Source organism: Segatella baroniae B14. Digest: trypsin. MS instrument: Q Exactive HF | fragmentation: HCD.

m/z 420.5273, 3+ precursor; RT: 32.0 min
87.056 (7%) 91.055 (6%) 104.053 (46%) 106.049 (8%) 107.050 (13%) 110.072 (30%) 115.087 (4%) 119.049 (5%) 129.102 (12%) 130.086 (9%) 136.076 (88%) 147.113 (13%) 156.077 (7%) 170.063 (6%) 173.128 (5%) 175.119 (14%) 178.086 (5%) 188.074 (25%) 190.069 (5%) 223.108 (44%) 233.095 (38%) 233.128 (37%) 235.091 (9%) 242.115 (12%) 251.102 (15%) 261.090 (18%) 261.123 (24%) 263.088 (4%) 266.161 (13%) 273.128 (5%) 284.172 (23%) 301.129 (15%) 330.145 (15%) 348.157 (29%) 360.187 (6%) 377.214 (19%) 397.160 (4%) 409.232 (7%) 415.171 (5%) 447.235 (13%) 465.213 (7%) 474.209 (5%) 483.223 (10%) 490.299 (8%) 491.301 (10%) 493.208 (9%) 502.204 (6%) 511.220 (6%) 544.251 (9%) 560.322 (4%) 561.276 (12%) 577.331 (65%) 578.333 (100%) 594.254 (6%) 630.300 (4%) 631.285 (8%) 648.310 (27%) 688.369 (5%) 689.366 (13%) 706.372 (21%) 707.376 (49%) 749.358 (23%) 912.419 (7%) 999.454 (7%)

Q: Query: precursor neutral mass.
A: 1258.560 Da, found by subtracting 1.00728 from the m/z and multiplying the difference by 3.

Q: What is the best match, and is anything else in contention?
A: PYSYTSNYHK (confidence 99%)

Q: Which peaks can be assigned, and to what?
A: y1 +K = 147.113, y2 +H = 284.172, y3 +Y = 447.235, y4 +N = 561.276, y5 +S = 648.310, y6 +T = 749.358, y7 +Y = 912.419, y8 +S = 999.454, b2 +PY = 261.123, b3 +S = 348.157, b4 +Y = 511.220, y1-H2O = 129.102, y1-NH3 = 130.086, y2-H2O = 266.161, y4-NH3 = 544.251, y5-H2O = 630.300, y5-NH3 = 631.285, b3-H2O = 330.145, b4-H2O = 493.208, b5-H2O = 594.254, a2 = 233.128, a4 = 483.223, internal NYH = 415.171, internal SNYH = 502.204, immonium N = 87.056, immonium H = 110.072, immonium Y = 136.076

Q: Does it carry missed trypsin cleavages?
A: Zero.

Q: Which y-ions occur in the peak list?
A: y1, y2, y3, y4, y5, y6, y7 and y8.

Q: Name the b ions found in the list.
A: b2, b3 and b4.

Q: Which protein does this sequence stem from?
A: Outer membrane protein (PBR_0332, D8DXY3), residues 391 to 400.